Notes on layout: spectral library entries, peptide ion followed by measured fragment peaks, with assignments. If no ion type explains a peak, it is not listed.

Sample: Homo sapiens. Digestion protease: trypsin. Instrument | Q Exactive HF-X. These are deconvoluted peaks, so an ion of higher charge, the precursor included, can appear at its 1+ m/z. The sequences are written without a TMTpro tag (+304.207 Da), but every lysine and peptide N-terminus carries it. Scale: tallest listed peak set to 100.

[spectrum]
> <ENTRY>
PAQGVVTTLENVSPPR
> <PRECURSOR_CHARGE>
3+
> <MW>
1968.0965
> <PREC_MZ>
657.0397
m/z,интенсивность [%],отнесение
157.097,5,internal GV
158.092,6,y1-17
175.119,37,y1
183.113,5,internal VT-18
185.092,12,internal SP
187.144,7,internal TL-28
201.124,7,internal VT
215.139,5,internal TL
244.093,5,internal EN
255.145,7,y2-17
266.150,7,internal VSP-18
272.172,7,y2
284.160,5,internal VSP
305.214,24,cleaved tag
352.198,31,y3-17
369.225,51,y3
445.310,6,a2
456.257,37,y4
473.305,21,b2
555.326,12,y5
601.363,46,b3
669.368,30,y6
729.458,27,a5
757.454,100,b5
798.411,42,y7
856.522,35,b6
911.494,24,y8
1012.542,19,y9
1040.607,14,b8-18
1113.589,36,y10
1212.660,25,y11
Conf.: firm